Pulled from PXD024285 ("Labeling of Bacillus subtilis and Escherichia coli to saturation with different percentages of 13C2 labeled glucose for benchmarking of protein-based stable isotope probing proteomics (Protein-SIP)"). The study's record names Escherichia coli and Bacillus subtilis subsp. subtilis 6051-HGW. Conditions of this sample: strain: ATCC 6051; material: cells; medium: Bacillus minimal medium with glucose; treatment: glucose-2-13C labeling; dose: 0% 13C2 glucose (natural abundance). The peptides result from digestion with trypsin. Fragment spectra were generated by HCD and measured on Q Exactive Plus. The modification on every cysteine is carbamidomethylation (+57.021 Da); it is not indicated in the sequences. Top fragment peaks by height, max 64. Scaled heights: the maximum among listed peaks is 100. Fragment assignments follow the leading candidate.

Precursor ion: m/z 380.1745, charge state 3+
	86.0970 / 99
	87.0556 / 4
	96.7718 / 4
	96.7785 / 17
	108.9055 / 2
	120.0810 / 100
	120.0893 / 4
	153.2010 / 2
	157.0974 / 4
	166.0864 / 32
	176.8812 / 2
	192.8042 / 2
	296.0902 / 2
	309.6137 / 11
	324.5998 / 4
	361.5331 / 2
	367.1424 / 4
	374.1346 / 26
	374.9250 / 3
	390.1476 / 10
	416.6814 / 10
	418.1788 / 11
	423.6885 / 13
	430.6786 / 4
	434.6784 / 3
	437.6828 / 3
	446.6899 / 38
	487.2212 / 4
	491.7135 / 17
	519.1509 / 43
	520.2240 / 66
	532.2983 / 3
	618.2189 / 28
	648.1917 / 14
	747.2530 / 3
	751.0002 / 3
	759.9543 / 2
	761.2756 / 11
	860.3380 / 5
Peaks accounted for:
| m/z | ion |
|---|---|
| 166.0864 | y1 +F |
| 157.0974 | b2 +VG |
| 618.2189 | b6 |
| 747.2530 | b7 +E |
| 860.3380 | b8 +L |
| 86.0970 | immonium L/I |
| 87.0556 | immonium N |
| 120.0810 | immonium F |
Possible identities:
1. VGPNPDELLF plus a calcium ion in place of two protons (+37.947 Da), site not determined, probability 75%